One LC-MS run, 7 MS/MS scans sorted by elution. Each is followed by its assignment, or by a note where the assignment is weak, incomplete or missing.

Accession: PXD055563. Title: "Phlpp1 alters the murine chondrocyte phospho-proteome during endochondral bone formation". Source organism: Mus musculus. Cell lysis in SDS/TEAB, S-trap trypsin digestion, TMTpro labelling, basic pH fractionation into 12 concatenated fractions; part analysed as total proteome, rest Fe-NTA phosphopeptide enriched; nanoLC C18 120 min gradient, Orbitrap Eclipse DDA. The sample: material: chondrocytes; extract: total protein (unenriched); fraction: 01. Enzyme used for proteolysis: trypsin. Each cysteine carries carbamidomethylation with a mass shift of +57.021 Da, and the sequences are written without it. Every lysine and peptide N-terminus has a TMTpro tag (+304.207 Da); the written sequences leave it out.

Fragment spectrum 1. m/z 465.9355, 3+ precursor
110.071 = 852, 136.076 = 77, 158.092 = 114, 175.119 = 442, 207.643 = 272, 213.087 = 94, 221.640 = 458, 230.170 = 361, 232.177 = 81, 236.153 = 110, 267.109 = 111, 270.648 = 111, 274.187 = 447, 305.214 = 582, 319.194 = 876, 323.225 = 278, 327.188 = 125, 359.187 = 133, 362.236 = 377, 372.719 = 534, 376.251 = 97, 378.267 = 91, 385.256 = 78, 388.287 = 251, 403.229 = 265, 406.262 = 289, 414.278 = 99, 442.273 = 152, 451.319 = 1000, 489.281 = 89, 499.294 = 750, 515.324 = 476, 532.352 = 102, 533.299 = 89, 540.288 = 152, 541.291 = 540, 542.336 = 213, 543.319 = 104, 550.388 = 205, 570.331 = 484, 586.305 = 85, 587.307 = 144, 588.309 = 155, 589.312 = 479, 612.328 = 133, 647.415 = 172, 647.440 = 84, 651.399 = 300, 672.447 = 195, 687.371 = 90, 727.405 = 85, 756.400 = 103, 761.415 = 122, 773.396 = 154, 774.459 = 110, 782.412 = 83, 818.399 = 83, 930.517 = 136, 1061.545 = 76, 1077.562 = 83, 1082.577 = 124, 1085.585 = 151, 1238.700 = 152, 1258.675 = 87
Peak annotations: 110.071 (imm. H), 221.640 (b(1)++), 305.214 (tag ion), 359.187 (b(4)++), 414.278 (a(1)+), 442.273 (b(1)+), 451.319 (y(1)+), 499.294 (b(2)+), 542.336 (a(3)+), 550.388 (y(2)+), 570.331 (b(3)+), 782.412 (b(5)-CH4SO+)
Proposed peptide: HGAM[Oxidation]EVK - very strong
Calculated monoisotopic mass: 1394.7837 Da; Intensity explained: 33%

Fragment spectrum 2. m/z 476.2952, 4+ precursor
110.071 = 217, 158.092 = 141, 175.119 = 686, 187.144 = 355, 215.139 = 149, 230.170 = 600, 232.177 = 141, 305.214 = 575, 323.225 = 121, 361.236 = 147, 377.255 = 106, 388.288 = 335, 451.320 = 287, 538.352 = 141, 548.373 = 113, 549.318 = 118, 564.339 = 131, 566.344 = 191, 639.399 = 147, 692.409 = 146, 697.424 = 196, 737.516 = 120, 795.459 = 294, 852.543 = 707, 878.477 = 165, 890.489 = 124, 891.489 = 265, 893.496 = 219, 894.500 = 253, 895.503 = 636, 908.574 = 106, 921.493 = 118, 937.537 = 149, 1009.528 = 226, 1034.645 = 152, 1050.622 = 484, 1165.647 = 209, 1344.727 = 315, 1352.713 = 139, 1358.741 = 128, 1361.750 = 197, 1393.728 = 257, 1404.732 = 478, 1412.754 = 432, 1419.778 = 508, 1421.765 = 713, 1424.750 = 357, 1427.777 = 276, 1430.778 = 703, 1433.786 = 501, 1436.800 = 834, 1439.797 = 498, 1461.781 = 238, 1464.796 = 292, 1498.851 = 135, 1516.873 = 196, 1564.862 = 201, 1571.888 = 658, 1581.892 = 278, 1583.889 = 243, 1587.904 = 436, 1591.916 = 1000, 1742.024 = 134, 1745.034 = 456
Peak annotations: 158.092 (y(1)-NH3+), 175.119 (y(1)+), 305.214 (tag ion), 361.236 (y(3)++), 737.516 (b(1)+), 852.543 (b(2)+), 937.537 (y(5)+), 1034.645 (b(4)-H2O+), 1050.622 (y(6)+), 1165.647 (y(7)+)
Proposed peptide: KDISENKR - strong
Calculated monoisotopic mass: 1901.1516 Da; Intensity explained: 17%

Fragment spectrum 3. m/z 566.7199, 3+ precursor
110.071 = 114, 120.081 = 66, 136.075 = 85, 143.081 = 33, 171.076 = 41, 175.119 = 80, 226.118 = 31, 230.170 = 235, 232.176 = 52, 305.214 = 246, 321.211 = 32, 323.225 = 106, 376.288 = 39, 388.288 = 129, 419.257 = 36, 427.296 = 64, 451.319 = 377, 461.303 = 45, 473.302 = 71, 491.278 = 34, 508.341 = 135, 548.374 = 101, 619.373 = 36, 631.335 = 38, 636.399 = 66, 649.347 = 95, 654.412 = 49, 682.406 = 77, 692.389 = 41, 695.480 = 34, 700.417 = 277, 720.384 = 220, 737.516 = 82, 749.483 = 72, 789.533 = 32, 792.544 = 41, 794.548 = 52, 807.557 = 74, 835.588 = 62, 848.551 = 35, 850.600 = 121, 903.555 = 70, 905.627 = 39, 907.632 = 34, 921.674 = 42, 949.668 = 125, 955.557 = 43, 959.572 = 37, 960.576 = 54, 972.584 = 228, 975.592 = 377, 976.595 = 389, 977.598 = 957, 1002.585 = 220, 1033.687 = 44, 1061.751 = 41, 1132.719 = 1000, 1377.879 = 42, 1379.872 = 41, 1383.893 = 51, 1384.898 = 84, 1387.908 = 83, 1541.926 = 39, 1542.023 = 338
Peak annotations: 305.214 (tag ion), 451.319 (y(1)+), 508.341 (y(2)+), 619.373 (y(3)-NH3+), 636.399 (y(3)+), 737.516 (b(1)+), 749.483 (y(4)+), 848.551 (y(5)+), 850.600 (b(2)+), 921.674 (a(3)+), 949.668 (b(3)+)
Proposed peptide: KLVIQGK - moderate; else KLVLQGK - very weak

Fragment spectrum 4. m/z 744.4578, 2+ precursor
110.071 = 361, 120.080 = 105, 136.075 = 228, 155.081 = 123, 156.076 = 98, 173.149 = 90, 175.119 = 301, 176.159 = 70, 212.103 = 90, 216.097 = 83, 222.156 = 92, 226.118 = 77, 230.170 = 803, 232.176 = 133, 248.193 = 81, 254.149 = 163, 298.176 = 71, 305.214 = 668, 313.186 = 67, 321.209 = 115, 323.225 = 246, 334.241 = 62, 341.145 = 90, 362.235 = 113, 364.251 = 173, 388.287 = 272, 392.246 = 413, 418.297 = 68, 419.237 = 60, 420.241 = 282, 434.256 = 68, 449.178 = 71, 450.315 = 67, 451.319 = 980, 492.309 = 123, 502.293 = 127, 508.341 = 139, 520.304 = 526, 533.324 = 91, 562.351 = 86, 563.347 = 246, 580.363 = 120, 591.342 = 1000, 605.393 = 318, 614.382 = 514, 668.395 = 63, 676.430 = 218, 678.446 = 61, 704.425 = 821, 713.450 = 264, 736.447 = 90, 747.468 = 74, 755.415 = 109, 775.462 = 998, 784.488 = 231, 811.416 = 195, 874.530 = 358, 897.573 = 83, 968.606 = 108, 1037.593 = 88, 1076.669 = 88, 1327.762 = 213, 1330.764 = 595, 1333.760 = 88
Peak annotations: 136.075 (imm. Y), 305.214 (tag ion), 313.186 (QAL internal), 364.251 (a(1)+), 392.246 (b(1)+), 451.319 (y(1)+), 492.309 (a(2)+), 502.293 (b(2)-H2O+), 520.304 (b(2)+), 563.347 (a(3)+), 591.342 (b(3)+), 614.382 (y(2)+), 676.430 (a(4)+), 704.425 (b(4)+), 713.450 (y(3)+), 747.468 (a(5)+), 775.462 (b(5)+), 784.488 (y(4)+), 874.530 (b(6)+), 897.573 (y(5)+), 968.606 (y(6)+), 1037.593 (b(7)+)
Proposed peptide: SQALAVYK - very strong
Calculated monoisotopic mass: 1486.9005 Da; Intensity explained: 56%

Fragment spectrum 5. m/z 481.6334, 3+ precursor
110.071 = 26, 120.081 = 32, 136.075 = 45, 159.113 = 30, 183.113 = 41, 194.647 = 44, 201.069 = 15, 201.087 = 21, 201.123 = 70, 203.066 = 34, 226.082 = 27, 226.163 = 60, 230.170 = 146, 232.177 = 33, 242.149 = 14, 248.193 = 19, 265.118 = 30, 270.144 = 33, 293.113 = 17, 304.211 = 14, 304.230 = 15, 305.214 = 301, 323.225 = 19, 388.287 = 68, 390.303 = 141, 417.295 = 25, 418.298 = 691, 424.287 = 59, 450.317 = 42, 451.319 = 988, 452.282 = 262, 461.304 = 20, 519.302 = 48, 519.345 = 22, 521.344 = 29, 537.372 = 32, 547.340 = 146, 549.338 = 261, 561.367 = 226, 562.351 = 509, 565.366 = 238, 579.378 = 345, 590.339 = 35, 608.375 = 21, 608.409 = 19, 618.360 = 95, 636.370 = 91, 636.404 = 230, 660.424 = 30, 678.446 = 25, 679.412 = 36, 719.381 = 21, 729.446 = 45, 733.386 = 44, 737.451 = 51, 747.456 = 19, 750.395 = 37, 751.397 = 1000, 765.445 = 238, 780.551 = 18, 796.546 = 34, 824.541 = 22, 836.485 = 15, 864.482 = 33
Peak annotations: 120.081 (imm. F), 201.087 (AE internal), 226.163 (y(1)++), 305.214 (tag ion), 424.287 (a(1)+), 451.319 (y(1)+), 452.282 (b(1)+), 537.372 (a(2)+), 561.367 (y(2)-H2O+), 562.351 (y(2)-NH3+), 565.366 (b(2)+), 579.378 (y(2)+), 608.409 (a(3)+), 636.404 (b(3)+), 678.446 (y(3)+), 737.451 (a(4)+), 765.445 (b(4)+)
Proposed peptide: FIAEVQK - very strong
Calculated monoisotopic mass: 1441.8790 Da; Intensity explained: 49%

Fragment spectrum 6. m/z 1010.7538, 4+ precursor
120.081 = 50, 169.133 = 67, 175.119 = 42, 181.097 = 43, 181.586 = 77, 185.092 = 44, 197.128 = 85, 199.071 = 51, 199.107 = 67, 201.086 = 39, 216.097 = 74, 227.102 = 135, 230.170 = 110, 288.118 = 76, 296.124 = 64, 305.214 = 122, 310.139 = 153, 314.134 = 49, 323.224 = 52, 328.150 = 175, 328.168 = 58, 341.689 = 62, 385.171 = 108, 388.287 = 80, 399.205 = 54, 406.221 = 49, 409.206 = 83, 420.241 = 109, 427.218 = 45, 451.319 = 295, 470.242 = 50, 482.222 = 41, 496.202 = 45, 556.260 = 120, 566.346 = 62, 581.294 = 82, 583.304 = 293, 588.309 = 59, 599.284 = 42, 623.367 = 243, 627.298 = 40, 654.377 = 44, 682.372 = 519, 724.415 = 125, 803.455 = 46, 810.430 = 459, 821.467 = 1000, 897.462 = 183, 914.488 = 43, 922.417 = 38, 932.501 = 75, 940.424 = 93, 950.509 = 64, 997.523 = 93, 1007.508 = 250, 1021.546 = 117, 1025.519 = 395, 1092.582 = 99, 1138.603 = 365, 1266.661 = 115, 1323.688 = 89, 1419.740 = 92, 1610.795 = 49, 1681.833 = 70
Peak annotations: 169.133 (PV-CO internal), 181.097 (PT-H2O internal), 185.092 (PS internal), 197.128 (PV internal), 199.107 (PT internal), 201.086 (EA internal), 216.097 (QS internal), 227.102 (PE internal), 288.118 (SEA internal), 296.124 (EPS-H2O internal), 305.214 (tag ion), 310.139 (PET-H2O internal), 314.134 (EPS internal), 328.150 (PET internal), 328.168 (PVM internal), 385.171 (PSEA internal), 399.205 (APVM internal), 420.241 (b(1)+), 427.218 (PETV internal), 451.319 (y(1)+), 470.242 (PVMAA internal), 482.222 (PSEAP internal), 556.260 (PETVE internal), 566.346 (y(2)+), 581.294 (PSEAPV internal), 583.304 (b(2)+), 599.284 (PVMAAE internal), 623.367 (y(3)+), 654.377 (a(3)+), 682.372 (b(3)+), 724.415 (y(4)+), 803.455 (y(5)-H2O+), 810.430 (b(4)+), 821.467 (y(5)+), 897.462 (b(5)+), 932.501 (y(6)-H2O+), 950.509 (y(6)+), 997.523 (a(6)+), 1007.508 (b(6)-H2O+), 1021.546 (y(7)+), 1025.519 (b(6)+), 1092.582 (y(8)+), 1138.603 (b(7)+), 1266.661 (b(8)+), 1323.688 (b(9)+), 1419.740 (y(11)+), 1610.795 (b(12)+), 1681.833 (b(13)+)
Proposed peptide: DYVQSQLQGSEAAPETVEPSEAPVMAAEPTGDK - very strong
Calculated monoisotopic mass: 4038.9865 Da; Intensity explained: 88%

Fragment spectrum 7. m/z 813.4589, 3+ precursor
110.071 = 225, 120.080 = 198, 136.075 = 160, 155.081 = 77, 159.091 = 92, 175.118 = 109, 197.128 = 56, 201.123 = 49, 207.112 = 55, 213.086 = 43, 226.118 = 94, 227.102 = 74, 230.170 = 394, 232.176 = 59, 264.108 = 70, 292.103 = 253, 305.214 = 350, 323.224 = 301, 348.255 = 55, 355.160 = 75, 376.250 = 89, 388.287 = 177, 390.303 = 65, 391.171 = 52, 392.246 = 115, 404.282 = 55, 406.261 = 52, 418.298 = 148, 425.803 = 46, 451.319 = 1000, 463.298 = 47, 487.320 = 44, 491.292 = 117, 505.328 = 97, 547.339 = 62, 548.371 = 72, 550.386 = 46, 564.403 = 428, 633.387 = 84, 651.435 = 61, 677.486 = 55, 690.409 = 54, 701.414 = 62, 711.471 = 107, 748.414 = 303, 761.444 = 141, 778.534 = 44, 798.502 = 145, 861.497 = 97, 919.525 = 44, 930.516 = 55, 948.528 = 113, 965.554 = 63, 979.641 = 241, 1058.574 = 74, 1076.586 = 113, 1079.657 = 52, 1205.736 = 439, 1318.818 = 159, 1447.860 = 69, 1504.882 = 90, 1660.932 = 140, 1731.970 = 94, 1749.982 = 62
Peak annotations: 226.118 (PGA internal), 305.214 (tag ion), 355.160 (PGAE internal), 392.246 (b(1)+), 451.319 (y(1)+), 487.320 (b(2)-H2O+), 505.328 (b(2)+), 564.403 (y(2)+), 633.387 (b(3)+), 677.486 (y(3)+), 748.414 (b(4)+), 778.534 (y(4)+), 861.497 (b(5)+), 930.516 (b(6)-H2O+), 948.528 (b(6)+), 1058.574 (b(7)-H2O+), 1076.586 (b(7)+)
Proposed peptide: SLQDLSQPGAEETTLLK - very strong
Calculated monoisotopic mass: 2437.3561 Da; Intensity explained: 37%